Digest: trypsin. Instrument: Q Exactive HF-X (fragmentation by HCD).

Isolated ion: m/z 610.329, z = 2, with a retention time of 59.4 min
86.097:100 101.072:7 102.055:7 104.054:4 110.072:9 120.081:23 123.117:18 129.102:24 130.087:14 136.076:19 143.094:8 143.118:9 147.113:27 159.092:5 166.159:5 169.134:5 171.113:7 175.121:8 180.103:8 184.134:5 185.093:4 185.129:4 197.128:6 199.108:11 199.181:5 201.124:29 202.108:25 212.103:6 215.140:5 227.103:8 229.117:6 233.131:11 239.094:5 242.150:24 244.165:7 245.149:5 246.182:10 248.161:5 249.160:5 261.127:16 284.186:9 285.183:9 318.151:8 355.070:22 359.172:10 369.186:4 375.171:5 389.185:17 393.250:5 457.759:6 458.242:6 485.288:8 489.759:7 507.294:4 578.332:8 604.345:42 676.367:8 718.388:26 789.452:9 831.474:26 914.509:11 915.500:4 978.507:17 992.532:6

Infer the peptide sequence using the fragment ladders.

Precursor at m/z 610.329 and 2+, hence neutral mass 1218.643 Da.

y ladder (C-terminus first), start = water + proton (19.018):
y1 147.113: +128.095 = K
y2 246.182: +99.069 = V
y3 393.250: +147.068 = F
y4 507.294: +114.044 = N
y5 604.345: +97.051 = P
y6 718.388: +114.043 = N
y7 831.474: +113.086 = L/I
y8 978.507: +147.033 = M(+15.99)
The whole peptide (MH+) lies 241.14 above the last y ion, matching a gap, perhaps L/I + Q

Here is the b series, read from the N-terminus and starting from a proton (1.007):
b 242.150: +241.143 = a gap, perhaps L/I + Q
b 389.185: +147.035 = M(+15.99)

What the steps support is [gap 241.143]M[Oxidation]LNPNFVK; they leave the rest open. Read L as L or I.

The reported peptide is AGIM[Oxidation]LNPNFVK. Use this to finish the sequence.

The gap of 241.143 is AGI, calculated 241.143.
Its calculated mass is 1218.643 Da, and the precursor gives 1218.643.

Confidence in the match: secure, 99%
Annotated peaks: 86.10 -> imm L/I, 101.07 -> a_2, 104.05 -> imm M, 120.08 -> imm F, 129.10 -> y_1-H2O, 130.09 -> y_1-NH3, 143.12 -> int. GI-CO, 147.11 -> y_1, 171.11 -> int. GI, 212.10 -> int. NP, 233.13 -> int. IM[Oxidation]-CO, 242.15 -> b_3, 246.18 -> y_2, 261.13 -> int. IM[Oxidation], 359.17 -> int. PNF, 375.17 -> int. M[Oxidation]LN, 389.19 -> b_4, 393.25 -> y_3, 457.76 -> y_8-CH4SO++, 458.24 -> int. PNFV, 489.76 -> y_8++, 507.29 -> y_4, 578.33 -> prec-CH4SO++, 604.35 -> y_5, 718.39 -> y_6, 831.47 -> y_7, 914.51 -> y_8-CH4SO, 978.51 -> y_8